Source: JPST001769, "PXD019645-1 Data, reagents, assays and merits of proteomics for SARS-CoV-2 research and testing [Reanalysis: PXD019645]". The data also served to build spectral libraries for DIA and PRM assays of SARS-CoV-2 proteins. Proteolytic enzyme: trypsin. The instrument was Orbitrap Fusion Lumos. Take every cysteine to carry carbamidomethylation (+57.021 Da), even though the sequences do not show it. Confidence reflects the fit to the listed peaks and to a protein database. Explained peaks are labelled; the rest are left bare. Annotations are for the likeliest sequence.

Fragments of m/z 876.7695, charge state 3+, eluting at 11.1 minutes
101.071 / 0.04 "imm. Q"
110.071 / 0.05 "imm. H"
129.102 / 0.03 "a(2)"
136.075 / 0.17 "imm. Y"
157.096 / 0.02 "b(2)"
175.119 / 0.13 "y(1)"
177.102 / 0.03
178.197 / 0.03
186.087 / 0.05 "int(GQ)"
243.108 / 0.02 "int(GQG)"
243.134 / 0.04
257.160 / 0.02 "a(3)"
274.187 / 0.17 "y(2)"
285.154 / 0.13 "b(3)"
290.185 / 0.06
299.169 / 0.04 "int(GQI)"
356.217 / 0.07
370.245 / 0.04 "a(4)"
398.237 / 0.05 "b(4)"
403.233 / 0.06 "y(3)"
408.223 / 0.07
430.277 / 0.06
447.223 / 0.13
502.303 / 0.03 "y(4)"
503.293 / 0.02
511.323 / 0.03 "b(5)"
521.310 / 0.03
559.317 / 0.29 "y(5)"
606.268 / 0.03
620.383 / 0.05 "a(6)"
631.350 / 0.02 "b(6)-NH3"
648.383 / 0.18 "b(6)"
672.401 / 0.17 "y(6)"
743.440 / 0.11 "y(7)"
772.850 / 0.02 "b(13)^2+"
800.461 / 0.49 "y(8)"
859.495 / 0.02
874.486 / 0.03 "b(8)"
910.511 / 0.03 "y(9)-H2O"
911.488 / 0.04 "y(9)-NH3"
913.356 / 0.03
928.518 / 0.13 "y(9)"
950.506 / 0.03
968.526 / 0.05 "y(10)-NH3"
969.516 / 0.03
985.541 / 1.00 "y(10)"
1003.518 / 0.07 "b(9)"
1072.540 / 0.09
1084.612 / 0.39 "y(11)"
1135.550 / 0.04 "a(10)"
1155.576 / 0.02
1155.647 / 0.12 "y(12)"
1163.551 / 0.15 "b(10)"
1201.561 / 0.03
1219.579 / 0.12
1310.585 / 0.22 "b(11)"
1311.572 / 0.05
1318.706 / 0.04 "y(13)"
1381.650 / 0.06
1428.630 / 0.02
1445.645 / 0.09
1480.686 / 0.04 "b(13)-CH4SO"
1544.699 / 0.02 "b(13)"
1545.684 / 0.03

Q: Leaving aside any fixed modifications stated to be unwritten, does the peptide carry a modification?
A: Yes, report oxidation on M11.

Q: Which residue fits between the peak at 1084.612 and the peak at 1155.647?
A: A difference of 71.035 is observed; it matches alanine (A), residue mass 71.037.

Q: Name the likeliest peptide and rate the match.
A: VGQILHPEECM(+15.99)YAVGQGALGVEVR (confidence 99%)

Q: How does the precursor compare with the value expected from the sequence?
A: The m/z calculates to 876.7685, so the error is +1.2 ppm.

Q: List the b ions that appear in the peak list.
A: b2, b3, b4, b5, b6, b8, b9, b10, b11 and b13.

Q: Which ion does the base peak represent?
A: m/z 985.541, ion y(10), the last 10 residues (GQGALGVEVR), charge 1+.